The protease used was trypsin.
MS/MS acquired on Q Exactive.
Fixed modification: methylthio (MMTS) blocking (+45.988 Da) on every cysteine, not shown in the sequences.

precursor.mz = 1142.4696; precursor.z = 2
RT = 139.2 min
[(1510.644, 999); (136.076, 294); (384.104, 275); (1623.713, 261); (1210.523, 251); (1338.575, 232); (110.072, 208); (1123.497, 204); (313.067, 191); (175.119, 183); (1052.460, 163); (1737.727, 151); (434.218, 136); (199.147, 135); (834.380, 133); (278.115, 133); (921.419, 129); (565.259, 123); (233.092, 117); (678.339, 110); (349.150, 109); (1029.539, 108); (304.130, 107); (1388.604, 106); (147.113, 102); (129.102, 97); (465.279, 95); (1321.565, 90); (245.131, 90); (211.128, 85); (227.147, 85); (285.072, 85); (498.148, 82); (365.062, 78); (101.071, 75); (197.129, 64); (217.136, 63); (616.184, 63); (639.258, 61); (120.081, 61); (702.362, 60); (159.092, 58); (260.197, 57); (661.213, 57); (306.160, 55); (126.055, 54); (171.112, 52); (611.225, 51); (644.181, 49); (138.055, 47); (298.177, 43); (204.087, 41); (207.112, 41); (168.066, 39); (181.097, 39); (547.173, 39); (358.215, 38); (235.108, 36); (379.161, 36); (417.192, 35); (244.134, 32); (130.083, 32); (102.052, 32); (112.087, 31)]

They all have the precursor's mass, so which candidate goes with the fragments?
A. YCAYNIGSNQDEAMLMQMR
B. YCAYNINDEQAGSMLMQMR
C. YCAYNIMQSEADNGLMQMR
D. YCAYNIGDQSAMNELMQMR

D: YCAYNIGDQSAMNELMQMR. Matched b and y ion counts: 11 for A, 11 for B, 11 for C and 16 for D.

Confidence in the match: 99%
Fragment annotation: 101.07 [Q immonium]; 112.09 [R-NH3 immonium]; 136.08 [Y immonium]; 171.11 [internal IG]; 175.12 [y1+]; 207.11 [internal AY-CO]; 217.14 [internal LM-CO]; 235.11 [internal AY]; 245.13 [internal LM]; 278.12 [internal YN]; 285.07 [a2+]; 306.16 [y2+]; 313.07 [b2+]; 349.15 [internal AYN]; 384.10 [b3+]; 417.19 [y3-NH3+]; 434.22 [y3+]; 498.15 [internal CAYN]; 547.17 [b4+]; 565.26 [y4+]; 644.18 [b5-NH3+]; 661.21 [b5+]; 678.34 [y5+]; 921.42 [y7+]; 1052.46 [y8+]; 1123.50 [y9+]; 1210.52 [y10+]; 1321.57 [y11-NH3+]; 1338.58 [y11+]; 1510.64 [y13+]; 1623.71 [y14+]